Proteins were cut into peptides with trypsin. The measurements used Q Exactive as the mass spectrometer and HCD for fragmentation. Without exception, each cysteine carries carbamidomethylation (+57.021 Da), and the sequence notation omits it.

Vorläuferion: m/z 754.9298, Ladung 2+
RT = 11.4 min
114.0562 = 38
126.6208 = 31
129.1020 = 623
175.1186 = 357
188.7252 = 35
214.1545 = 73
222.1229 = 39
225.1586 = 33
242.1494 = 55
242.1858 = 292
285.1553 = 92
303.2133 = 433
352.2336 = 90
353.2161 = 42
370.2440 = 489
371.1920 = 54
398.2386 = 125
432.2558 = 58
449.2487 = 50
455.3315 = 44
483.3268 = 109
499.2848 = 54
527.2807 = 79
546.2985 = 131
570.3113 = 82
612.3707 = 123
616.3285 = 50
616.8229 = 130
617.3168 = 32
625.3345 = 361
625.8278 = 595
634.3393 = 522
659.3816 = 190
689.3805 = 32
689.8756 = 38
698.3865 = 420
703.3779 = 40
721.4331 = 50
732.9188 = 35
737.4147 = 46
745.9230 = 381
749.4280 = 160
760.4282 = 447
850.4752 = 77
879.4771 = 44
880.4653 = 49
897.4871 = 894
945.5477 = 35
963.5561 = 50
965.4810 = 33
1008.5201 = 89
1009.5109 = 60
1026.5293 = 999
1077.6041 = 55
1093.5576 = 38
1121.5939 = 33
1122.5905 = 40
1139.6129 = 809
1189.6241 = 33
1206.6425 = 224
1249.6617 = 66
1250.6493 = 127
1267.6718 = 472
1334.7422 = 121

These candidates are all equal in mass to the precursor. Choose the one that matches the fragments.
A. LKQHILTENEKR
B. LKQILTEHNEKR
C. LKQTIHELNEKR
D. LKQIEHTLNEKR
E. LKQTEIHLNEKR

Option: D; peptide: LKQIEHTLNEKR.

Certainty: confident, 99%
Fragment ions:
* 175.1186 = y1
* 214.1545 = QI-CO internal
* 225.1586 = b2-NH3
* 242.1494 = QI internal
* 242.1858 = b2
* 303.2133 = y2
* 352.2336 = b3-H2O
* 353.2161 = b3-NH3
* 370.2440 = b3
* 371.1920 = QIE internal
* 432.2558 = y3
* 449.2487 = y7++
* 455.3315 = a4
* 483.3268 = b4
* 499.2848 = KQIE internal
* 546.2985 = y4
* 570.3113 = y9++
* 612.3707 = b5
* 625.3345 = y10-H2O++
* 625.8278 = y10-NH3++
* 634.3393 = y10++
* 659.3816 = y5
* 689.3805 = y11-H2O++
* 689.8756 = y11-NH3++
* 698.3865 = y11++
* 721.4331 = a6
* 745.9230 = prec-H2O++
* 749.4280 = b6
* 760.4282 = y6
* 850.4752 = b7
* 879.4771 = y7-H2O
* 880.4653 = y7-NH3
* 897.4871 = y7
* 945.5477 = b8-H2O
* 963.5561 = b8
* 1008.5201 = y8-H2O
* 1009.5109 = y8-NH3
* 1026.5293 = y8
* 1077.6041 = b9
* 1121.5939 = y9-H2O
* 1122.5905 = y9-NH3
* 1139.6129 = y9
* 1189.6241 = b10-NH3
* 1206.6425 = b10
* 1249.6617 = y10-H2O
* 1250.6493 = y10-NH3
* 1267.6718 = y10
* 1334.7422 = b11